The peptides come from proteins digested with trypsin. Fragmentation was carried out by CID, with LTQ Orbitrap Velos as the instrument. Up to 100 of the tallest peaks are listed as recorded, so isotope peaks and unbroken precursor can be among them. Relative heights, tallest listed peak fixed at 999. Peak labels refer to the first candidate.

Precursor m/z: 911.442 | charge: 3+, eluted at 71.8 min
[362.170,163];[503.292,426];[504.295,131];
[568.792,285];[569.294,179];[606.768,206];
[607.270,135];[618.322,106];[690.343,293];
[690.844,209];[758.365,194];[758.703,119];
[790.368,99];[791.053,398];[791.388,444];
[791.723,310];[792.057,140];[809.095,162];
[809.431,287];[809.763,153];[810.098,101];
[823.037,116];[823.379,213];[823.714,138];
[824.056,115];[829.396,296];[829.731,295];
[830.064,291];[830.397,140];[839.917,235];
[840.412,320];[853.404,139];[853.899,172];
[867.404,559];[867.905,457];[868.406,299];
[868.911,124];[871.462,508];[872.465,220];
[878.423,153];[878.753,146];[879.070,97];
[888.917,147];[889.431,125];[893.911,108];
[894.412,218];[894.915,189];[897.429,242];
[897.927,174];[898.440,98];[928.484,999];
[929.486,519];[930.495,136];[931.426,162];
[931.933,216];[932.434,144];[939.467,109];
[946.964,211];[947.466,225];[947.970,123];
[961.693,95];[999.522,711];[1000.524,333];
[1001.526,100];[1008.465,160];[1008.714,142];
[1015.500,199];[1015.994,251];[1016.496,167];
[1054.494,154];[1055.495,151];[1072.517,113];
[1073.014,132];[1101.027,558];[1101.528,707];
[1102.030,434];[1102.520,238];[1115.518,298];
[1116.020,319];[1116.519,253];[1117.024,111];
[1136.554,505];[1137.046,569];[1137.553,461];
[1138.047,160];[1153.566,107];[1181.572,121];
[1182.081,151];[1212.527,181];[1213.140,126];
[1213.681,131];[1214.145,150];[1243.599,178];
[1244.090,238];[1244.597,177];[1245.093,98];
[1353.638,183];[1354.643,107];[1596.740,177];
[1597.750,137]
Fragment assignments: 928.484 is y10, 999.522 is y11, 1101.528 is y22 2+ iso1, 1137.046 is y23 2+ iso1, 867.404 is b16 2+, 1101.027 is y22 2+, 929.486 is y10 iso1, 871.462 is y9, 1136.554 is y23 2+, 1137.553 is y23 2+ iso2, 867.905 is b16 2+ iso1, 791.388 is y24 3+ iso1, 1102.030 is y22 2+ iso2, 503.292 is y5, 791.053 is y24 3+, 1000.524 is y11 iso1, 840.412 is y17 2+ iso1, 1116.020 is b22 2+ iso1, 791.723 is y24 3+ iso2, 868.406 is b16 2+ iso2, 1115.518 is b22 2+, 829.396 is y25 3+, 829.731 is y25 3+ iso1, 690.343 is y14 2+, 830.064 is y25 3+ iso2, 568.792 is y12 2+, 1116.519 is b22 2+ iso2, 1015.994 is y20 2+ iso1, 897.429 is y18 2+, 1244.090 is y25 2+ iso1, 839.917 is y17 2+, 947.466 is y19 2+ iso1, 872.465 is y9 iso1, 894.412 is b17-NH3 2+, 931.933 is b18 2+ iso1, 823.379 is b8-NH3, 946.964 is y19 2+, 690.844 is y14 2+ iso1, 1015.500 is y20 2+, 894.915 is b17-NH3 2+ iso1, 1353.638 is b13, 569.294 is y12 2+ iso1, 1243.599 is y25 2+, 1244.597 is y25 2+ iso2, 1596.740 is b15, 897.927 is y18 2+ iso1, 1016.496 is y20 2+ iso2, 362.170 is b3, 931.426 is b18 2+, 1008.465 is b20 2+, 1138.047 is y23 2+ iso3, 1054.494 is b10, 878.423 is y26 3+, 1055.495 is b10 iso1, 888.917 is y18-NH3 2+, 878.753 is y26 3+ iso1, 932.434 is b18 2+ iso2, 830.397 is y25 3+ iso3, 792.057 is y24 3+ iso3, 1597.750 is b15 iso1, 930.495 is y10 iso2, 1073.014 is y21 2+ iso1, 504.295 is y5 iso1, 868.911 is b16 2+ iso3, 947.970 is y19 2+ iso2, 1072.517 is y21 2+, 1117.024 is b22 2+ iso3, 939.467 is b9, 893.911 is b17-H2O 2+, 1153.566 is b11, 1354.643 is b13 iso1, 618.322 is y6, 1001.526 is y11 iso2, 790.368 is b15-NH3 2+, 1245.093 is y25 2+ iso3
Peptide call: VFDVAGNHVDVAEGWHAGPGVDATGVR (confidence 0.99)
Modified residues: none
Calculated mass: 2731.3103 Da
Intensity explained: 84%
Bond coverage: 19 of 26
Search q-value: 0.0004
Neutral mass: 2731.304 Da
Residues whose order the peaks leave open: A12-E13, G14-W15, P19-G20, A23-R27